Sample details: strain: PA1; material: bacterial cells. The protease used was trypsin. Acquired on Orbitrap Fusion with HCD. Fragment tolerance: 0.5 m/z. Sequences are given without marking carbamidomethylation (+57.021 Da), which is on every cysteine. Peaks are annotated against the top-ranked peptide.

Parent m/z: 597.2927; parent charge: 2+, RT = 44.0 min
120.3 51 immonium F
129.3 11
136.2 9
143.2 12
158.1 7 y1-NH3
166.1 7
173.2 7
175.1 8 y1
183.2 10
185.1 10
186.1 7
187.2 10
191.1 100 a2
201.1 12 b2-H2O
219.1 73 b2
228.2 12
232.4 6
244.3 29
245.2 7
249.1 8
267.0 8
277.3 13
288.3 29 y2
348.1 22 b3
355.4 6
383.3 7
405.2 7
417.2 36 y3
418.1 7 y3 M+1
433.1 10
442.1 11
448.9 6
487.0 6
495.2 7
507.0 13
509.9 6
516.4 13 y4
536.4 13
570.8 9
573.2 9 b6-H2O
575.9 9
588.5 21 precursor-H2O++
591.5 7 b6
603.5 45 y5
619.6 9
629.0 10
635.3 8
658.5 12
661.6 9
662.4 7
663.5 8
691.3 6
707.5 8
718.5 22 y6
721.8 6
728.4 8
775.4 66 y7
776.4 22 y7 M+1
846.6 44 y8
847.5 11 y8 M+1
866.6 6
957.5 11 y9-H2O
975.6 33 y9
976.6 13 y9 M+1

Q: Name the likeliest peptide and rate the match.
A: {"AFEAGDSVEIR": "99%"}

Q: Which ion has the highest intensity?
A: The peak at m/z 191.1 is the ion a2, which here means the first 2 residues (AF), charge 1+, minus CO.

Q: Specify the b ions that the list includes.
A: b2, b3 and b6.